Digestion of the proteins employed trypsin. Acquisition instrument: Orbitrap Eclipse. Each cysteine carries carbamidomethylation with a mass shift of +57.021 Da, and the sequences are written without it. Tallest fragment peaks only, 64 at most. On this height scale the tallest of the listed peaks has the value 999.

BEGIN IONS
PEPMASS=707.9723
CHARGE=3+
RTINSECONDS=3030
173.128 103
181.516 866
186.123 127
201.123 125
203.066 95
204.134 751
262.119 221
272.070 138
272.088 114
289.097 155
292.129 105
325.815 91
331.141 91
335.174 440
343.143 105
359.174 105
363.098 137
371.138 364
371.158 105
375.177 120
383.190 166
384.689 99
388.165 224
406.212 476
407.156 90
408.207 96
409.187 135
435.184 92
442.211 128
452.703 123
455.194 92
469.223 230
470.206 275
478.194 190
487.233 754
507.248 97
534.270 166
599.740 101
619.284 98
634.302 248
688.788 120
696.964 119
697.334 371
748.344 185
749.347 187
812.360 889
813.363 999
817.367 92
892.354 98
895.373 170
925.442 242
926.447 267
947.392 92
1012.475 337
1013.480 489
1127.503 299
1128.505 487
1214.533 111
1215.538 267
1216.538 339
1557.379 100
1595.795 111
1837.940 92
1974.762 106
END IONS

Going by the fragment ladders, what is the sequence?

The uncharged mass of the precursor at m/z 707.9723 (3+) is 2120.895 Da.

y ions read from the C-terminal end; the starting point is water plus a proton (19.018):
y2 204.134: +185.116 = possibly G + K
y3 335.174: +131.040 = M
y4 406.212: +71.038 = A
y5 534.270: +128.058 = Q
y6 697.334: +163.064 = Y
y7 812.360: +115.026 = D
y8 925.442: +113.082 = L/I
y9 1012.475: +87.033 = S
y10 1127.503: +115.028 = D
y11 1214.533: +87.030 = S
The last y ion falls 907.37 short of MH+, which corresponds to an unread stretch

b ladder (N-terminus first), start = proton (1.007):
b2 289.097: +288.090 = possibly C(+57.02) + Q
b3 388.165: +99.068 = V
b4 487.233: +99.068 = V
b5 634.302: +147.069 = F
b6 748.344: +114.042 = N

From b 748.344, y 1214.533 and the neutral mass: 160.03 = C(+57.02)

That gives [288.090]VVFNCSDSLDYQAM[185.116]; these steps do not settle the rest. Any L could be I.

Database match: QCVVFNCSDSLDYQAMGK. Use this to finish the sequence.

288.090: QC(+57.02), 288.089 by calculation
185.116: GK, 185.116 by calculation
Its calculated mass is 2120.897 Da, and the precursor gives 2120.895.

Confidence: 0.99
Identified fragments: internal-SL-CO = 173.128, y2-H2O = 186.123, internal-SL = 201.123, internal-SD = 203.066, y2 = 204.134, internal-FN = 262.119, b2-NH3 = 272.070, b2 = 289.097, internal-YQ = 292.129, internal-QAM = 331.141, y3 = 335.174, internal-CVV = 359.174, internal-CSD = 363.098, b3-NH3 = 371.138, b3 = 388.165, y4 = 406.212, internal-DYQ = 407.156, b4-H2O = 469.223, b4-NH3 = 470.206, internal-DYQA = 478.194, b4 = 487.233, y5 = 534.270, b5 = 634.302, y6 = 697.334, b6 = 748.344, y7 = 812.360, y8 = 925.442, y8 isotope = 926.447, y9 = 1012.475, y10 = 1127.503, y11 = 1214.533